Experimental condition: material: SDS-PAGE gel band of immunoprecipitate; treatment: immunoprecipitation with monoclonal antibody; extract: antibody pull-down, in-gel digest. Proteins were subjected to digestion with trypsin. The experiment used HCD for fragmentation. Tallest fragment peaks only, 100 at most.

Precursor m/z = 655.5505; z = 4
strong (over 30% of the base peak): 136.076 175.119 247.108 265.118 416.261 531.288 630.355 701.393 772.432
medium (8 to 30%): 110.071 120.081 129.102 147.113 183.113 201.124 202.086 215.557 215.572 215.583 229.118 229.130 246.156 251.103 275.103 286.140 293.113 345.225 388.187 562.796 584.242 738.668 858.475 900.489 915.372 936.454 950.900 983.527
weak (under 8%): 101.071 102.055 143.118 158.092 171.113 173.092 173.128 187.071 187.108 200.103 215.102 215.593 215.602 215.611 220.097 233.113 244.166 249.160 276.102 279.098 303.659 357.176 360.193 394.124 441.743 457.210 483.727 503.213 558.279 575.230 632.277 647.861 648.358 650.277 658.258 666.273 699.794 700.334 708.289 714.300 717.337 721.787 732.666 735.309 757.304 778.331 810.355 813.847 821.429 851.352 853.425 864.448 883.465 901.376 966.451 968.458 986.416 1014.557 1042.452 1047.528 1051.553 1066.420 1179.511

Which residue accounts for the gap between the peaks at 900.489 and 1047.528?
Observed 147.039, residue mass 147.035, matched to methionine (M) with oxidation.

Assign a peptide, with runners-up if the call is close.
EYLDYDDTRYHTM[Oxidation]QAAVDAVAR (confidence 0.99)

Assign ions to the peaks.
101.071: immonium Q, 102.055: a1, 110.071: immonium H, 136.076: immonium Y, 143.118: AV-CO internal, 158.092: y1-NH3, 171.113: AV internal, 175.119: y1, 187.071: DA internal, 187.108: VD-CO internal, 200.103: QA internal, 201.124: LD-CO internal, 215.102: VD internal, 229.118: LD internal, 229.130: y2-NH3, 246.156: y2, 251.103: DY-CO internal, 265.118: a2, 275.103: b2-H2O, 276.102: M[Oxidation]Q internal, 279.098: DY internal, 286.140: AVD internal, 293.113: b2, 345.225: y3, 357.176: AAVD internal, 388.187: b3-H2O, 394.124: DYD internal, 416.261: y4, 441.743: y9-H2O²⁺, 503.213: b4-H2O, 531.288: y5, 558.279: TRYH internal, 630.355: y6, 666.273: b5-H2O, 701.393: y7, 735.309: b18³⁺, 738.668: y19³⁺, 772.432: y8, 821.429: y15-CH4SO²⁺, 851.352: b13-H2O²⁺, 853.425: y15²⁺, 883.465: y9-NH3, 900.489: y9, 915.372: b14-H2O²⁺, 936.454: y17-CH4SO²⁺, 950.900: b15-H2O²⁺, 968.458: y17²⁺, 983.527: y10-CH4SO, 986.416: b16-H2O²⁺, 1047.528: y10

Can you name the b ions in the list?
b2 and b18.

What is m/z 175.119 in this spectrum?
m/z 175.119 represents y1, namely the last residue (R), charge 1+.

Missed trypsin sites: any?
It contains 1, located after R9.

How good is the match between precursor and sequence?
Against the calculated m/z of 655.5500, the error is +0.8 ppm.